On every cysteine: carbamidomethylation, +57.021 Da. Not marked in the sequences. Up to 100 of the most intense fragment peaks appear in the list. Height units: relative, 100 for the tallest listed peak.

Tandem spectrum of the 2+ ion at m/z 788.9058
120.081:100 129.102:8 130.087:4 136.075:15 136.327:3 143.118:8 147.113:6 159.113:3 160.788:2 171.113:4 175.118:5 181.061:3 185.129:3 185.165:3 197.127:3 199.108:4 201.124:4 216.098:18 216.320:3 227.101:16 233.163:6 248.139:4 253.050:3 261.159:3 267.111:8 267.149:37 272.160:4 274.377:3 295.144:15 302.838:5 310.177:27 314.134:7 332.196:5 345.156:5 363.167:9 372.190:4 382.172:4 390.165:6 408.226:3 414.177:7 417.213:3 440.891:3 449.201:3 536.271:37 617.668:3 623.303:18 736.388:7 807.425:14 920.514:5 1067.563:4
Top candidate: FFSQFIALSPEYK, 0.99
Theoretical neutral mass: 1575.7973 Da
Precursor error: -0.2 ppm
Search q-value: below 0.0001
Taxon: Proteus mirabilis
Order not fixed by the main ion series: Q4-F5, P10-E11
Annotation: 147.113 [y1 +K], 310.177 [y2 +Y], 536.271 [y4 +PE], 623.303 [y5 +S], 736.388 [y6 +L], 807.425 [y7 +A], 920.514 [y8 +I], 295.144 [b2 +FF], 382.172 [b3 +S], 129.102 [y1-H2O], 130.087 [y1-NH3], 267.149 [a2], 185.129 [internal-IA], 199.108 [internal-PE-CO], 201.124 [internal-LS], 216.098 [internal-SQ], 227.101 [internal-PE], 233.163 [internal-FI-CO], 261.159 [internal-FI], 272.160 [internal-ALS], 314.134 [internal-SPE], 332.196 [internal-FIA], 345.156 [internal-FSQ-H2O], 363.167 [internal-FSQ], 390.165 [internal-PEY], 120.081 [Imm-F], 136.075 [Imm-Y]

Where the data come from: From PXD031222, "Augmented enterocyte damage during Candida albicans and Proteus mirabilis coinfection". Species listed for the study: Candida albicans and Proteus mirabilis HI4320. Experimental condition: strain: HI4320; medium: KBM cell culture medium; treatment: none (unconditioned medium); time: 5 h. The enzyme used for digestion was trypsin. Spectra were acquired on Q Exactive HF.